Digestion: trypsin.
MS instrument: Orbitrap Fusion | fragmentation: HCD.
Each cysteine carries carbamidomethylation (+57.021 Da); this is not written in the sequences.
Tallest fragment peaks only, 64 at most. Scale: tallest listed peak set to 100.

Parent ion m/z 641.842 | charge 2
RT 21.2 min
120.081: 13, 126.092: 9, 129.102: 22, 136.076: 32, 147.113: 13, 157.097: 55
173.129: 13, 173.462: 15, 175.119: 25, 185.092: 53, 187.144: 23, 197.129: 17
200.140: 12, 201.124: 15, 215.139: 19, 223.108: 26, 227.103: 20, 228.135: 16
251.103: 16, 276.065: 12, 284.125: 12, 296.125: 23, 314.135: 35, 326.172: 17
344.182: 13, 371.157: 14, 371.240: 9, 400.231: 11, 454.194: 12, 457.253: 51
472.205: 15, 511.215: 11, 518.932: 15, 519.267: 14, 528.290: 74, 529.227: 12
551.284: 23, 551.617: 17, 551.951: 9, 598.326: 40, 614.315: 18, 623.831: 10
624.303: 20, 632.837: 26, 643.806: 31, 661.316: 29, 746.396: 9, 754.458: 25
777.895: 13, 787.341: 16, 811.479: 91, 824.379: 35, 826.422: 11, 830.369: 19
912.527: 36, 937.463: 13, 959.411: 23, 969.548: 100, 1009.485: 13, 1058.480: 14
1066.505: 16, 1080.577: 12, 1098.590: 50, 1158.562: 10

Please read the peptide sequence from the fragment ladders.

Converting the precursor at m/z 641.842 (2+) to neutral mass gives 1281.669 Da.

y ladder, starting at 19.018 for water plus a proton, read from the C-terminus:
y1 175.119: +156.101 = R
y 400.231: +225.112 = maybe P + Q; order not shown
y 457.253: +57.022 = G
y 528.290: +71.037 = A
y 754.458: +226.168 = tentatively L/I + L/I
y 811.479: +57.021 = G
y 912.527: +101.048 = T
y 969.548: +57.021 = G
y 1098.590: +129.042 = E
Difference between MH+ and the last y ion: 184.09 = maybe P + S; order not shown

For the b series, read from the N-terminus and start from a proton (1.007):
b2 185.092: +184.085 = maybe P + S; order not shown
b3 314.135: +129.043 = E
b4 371.157: +57.022 = G
b5 472.205: +101.048 = T
b6 529.227: +57.022 = G

Result: (184.085 Da)EGTG(226.168 Da)AG(225.112 Da)R, incomplete where a mass is shown.

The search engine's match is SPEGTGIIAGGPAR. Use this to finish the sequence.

SP weighs 184.085, for the gap of 184.085.
II weighs 226.168, for the gap of 226.168.
GPA weighs 225.111, for the gap of 225.112.
The whole peptide comes to 1281.668 Da, against 1281.669 measured.

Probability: 99%
Marked peaks:
| m/z | ion |
|---|---|
| 175.119 | y1 |
| 400.231 | y4 |
| 457.253 | y5 |
| 528.290 | y6 |
| 754.458 | y8 |
| 811.479 | y9 |
| 912.527 | y10 |
| 969.548 | y11 |
| 1098.590 | y12 |
| 598.326 | y13++ |
| 185.092 | b2 |
| 314.135 | b3 |
| 371.157 | b4 |
| 472.205 | b5 |
| 529.227 | b6 |
| 1080.577 | y12-H2O |
| 296.125 | b3-H2O |
| 454.194 | b5-H2O |
| 511.215 | b6-H2O |
| 624.303 | b7-H2O |
| 157.097 | a2 |
| 632.837 | parent-H2O++ |
| 227.103 | internal-PE |
| 284.125 | internal-PEG |